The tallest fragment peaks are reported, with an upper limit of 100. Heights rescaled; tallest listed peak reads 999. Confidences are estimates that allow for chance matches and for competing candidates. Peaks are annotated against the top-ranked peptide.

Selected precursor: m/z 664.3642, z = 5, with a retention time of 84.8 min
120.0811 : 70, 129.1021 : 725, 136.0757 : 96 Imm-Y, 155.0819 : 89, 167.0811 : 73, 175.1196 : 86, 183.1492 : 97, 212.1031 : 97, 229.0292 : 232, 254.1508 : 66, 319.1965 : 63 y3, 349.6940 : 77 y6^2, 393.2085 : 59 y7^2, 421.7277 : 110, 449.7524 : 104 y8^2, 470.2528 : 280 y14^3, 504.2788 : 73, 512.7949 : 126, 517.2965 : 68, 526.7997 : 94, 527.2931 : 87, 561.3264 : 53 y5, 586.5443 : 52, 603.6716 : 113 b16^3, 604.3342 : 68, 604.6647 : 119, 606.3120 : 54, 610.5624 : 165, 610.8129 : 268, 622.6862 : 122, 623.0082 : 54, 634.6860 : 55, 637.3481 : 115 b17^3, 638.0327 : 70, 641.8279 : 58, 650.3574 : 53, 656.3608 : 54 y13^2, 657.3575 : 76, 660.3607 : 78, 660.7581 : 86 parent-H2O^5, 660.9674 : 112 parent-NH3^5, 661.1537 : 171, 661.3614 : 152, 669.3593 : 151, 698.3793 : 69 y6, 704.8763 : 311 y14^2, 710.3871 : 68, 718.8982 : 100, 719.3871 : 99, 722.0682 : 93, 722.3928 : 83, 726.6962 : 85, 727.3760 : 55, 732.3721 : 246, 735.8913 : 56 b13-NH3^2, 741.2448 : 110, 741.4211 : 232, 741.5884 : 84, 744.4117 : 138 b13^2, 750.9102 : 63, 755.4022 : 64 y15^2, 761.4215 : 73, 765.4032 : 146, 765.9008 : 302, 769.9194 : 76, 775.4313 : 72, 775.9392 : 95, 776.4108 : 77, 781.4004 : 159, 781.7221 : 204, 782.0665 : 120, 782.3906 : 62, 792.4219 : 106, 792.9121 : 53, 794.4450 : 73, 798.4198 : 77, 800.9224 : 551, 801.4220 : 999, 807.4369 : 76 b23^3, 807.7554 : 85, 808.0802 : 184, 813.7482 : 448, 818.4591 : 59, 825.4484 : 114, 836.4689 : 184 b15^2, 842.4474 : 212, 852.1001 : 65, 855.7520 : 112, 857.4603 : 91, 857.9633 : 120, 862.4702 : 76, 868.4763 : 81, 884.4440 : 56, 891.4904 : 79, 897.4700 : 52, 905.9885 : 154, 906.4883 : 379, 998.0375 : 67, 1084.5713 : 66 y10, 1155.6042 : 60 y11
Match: KNSPLVSRLTLYDIAHTPGVAADLSHIETKA
How sure: 90%
Modifications: none
Molecular formula: C147H241N41O46
Explained intensity: 17%
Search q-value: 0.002
Taxon: Homo sapiens
Peptide ends: one end was not made by the enzyme

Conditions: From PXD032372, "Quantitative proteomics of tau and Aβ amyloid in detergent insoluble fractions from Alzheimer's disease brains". The origin of the sample is Homo sapiens. Recorded for this sample: material: frontal cortex; clinical group: Alzheimer's disease. Digestion of the proteins employed Lys-N. The instrument was Orbitrap Eclipse, and the fragmentation method was HCD.